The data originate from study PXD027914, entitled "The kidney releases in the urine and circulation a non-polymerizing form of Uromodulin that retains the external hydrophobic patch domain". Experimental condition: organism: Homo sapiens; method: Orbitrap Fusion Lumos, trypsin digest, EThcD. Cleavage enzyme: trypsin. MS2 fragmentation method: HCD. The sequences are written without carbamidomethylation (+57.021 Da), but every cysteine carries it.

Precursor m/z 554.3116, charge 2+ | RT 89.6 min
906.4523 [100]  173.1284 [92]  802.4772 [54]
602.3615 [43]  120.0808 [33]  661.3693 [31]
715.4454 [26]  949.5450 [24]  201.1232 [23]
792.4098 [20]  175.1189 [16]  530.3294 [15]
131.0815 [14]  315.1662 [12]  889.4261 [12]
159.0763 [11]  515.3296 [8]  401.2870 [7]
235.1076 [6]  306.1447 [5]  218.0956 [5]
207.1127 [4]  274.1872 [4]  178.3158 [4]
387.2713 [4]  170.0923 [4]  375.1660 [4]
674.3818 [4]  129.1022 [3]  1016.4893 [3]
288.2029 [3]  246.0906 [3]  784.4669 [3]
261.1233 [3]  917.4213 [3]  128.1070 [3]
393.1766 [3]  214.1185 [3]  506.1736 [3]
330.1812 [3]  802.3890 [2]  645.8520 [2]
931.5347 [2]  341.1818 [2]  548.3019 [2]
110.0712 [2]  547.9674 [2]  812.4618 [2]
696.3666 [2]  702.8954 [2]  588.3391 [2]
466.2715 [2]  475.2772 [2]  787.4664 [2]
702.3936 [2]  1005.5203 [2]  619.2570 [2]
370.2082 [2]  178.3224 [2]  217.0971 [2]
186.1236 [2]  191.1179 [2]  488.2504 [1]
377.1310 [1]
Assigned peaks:
y1 +R	175.1189
y2 +V	274.1872
y3 +L	387.2713
y4 +Q	515.3296
y5 +S	602.3615
y6 +L	715.4454
y7 +S	802.4772
y8 +F	949.5450
y8²⁺	475.2772
b2 +SA	159.0763
b3 +F	306.1447
b4 +S	393.1766
y7-H2O	784.4669
y8-H2O	931.5347
y8-H2O²⁺	466.2715
b4-H2O	375.1660
b5-H2O	488.2504
a2	131.0815
F immonium	120.0808
Putative peptide: SAFSLSQLVR
Probability correct: 99%
Next best: n/a
PTMs: none
Calculated monoisotopic mass: 1106.6084 Da
Share of listed intensity explained: 39%
Cleavages seen: 8 of 9
Further peaks fit a co-eluting peptide: TVNMMELIR [z=2] - b2 201.1232, y2 288.2029, b3 315.1662, y3 401.2870, y4 530.3294, y5 661.3693, y6 792.4098, y7 906.4523, y8 1005.5203